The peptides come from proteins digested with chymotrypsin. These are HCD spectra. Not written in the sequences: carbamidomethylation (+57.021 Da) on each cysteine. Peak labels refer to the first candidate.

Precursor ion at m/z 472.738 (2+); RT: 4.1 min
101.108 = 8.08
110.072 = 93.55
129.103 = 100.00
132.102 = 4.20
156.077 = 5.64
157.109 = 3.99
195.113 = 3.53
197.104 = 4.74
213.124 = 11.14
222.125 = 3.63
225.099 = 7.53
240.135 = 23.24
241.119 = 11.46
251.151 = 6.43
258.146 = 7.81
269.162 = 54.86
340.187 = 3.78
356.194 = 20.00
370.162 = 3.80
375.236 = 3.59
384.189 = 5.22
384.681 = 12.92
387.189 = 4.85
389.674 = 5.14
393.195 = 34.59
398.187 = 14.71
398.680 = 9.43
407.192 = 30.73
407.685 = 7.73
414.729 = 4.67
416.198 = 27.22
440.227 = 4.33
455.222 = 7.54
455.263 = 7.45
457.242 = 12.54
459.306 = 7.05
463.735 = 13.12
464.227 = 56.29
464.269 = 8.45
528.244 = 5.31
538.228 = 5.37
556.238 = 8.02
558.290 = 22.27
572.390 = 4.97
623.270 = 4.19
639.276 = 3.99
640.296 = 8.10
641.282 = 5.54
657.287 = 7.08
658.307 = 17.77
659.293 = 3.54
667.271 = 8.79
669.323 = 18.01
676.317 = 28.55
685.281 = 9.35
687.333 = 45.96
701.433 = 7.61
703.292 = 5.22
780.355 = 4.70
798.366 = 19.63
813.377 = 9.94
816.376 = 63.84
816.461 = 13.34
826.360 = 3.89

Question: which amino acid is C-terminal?
Leucine or isoleucine (L/I).

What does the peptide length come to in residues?
Residue count: 8.

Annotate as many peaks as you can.
m/z 101.108: a1+
m/z 110.072: imm. H
m/z 132.102: y1+
m/z 197.104: internal-SH-CO
m/z 225.099: internal-SH
m/z 240.135: b2-H2O+
m/z 241.119: b2-NH3+
m/z 251.151: y2-H2O+
m/z 258.146: b2+
m/z 269.162: y2+
m/z 356.194: y3+
m/z 370.162: b3-NH3+
m/z 387.189: b3+
m/z 398.187: b7-H2O++
m/z 398.680: b7-NH3++
m/z 407.192: b7++
m/z 457.242: y4+
m/z 463.735: prec-H2O++
m/z 464.227: prec-NH3++
m/z 558.290: y5+
m/z 658.307: b6-H2O+
m/z 659.293: b6-NH3+
m/z 669.323: y6-H2O+
m/z 676.317: b6+
m/z 687.333: y6+
m/z 798.366: y7-H2O+
m/z 813.377: b7+
m/z 816.376: y7+

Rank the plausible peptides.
{"KEETTSHL": "very strong"}

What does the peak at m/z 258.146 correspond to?
The ion b2+ gives the peak at m/z 258.146; it corresponds to the first 2 residues (KE), charge 1+.

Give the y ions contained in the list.
y1, y2, y3, y4, y5, y6 and y7.